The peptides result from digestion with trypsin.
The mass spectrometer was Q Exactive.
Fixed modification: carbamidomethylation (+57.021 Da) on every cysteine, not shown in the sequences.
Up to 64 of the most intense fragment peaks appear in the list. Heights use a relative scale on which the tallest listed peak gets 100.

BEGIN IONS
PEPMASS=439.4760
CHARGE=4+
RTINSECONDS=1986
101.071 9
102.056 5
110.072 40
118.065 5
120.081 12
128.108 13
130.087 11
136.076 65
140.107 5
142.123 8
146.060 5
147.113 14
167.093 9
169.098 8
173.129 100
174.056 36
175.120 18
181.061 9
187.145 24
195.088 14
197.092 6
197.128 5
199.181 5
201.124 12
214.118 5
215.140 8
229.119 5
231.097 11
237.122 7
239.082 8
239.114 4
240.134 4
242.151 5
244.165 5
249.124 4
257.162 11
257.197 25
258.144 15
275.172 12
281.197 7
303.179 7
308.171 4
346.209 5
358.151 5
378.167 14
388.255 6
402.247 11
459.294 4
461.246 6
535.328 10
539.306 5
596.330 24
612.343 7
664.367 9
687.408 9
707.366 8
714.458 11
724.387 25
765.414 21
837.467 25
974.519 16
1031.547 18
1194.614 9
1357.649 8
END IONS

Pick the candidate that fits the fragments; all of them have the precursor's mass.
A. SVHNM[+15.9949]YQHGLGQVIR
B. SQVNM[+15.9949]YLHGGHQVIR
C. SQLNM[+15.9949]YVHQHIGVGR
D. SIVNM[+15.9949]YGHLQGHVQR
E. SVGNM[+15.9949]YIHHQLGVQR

D, sequence SIVNM[+15.9949]YGHLQGHVQR. Number of matched b and y ions: 1 for A, 1 for B, 1 for C, 11 for D and 5 for E.

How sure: confident, 99%
Marked peaks:
173.129,a2
136.076,imm Y
110.072,imm H
837.467,y7
724.387,y6
596.330,y5
175.120,y1
1031.547,y9
974.519,y8
195.088,internal-GH
201.124,b2
402.247,y3
167.093,internal-GH-28
101.071,imm Q
1194.614,y10
707.366,y6-17
303.179,y2
242.151,internal-LQ
539.306,y4
214.118,internal-VN
358.151,internal-YGH
308.171,internal-GHL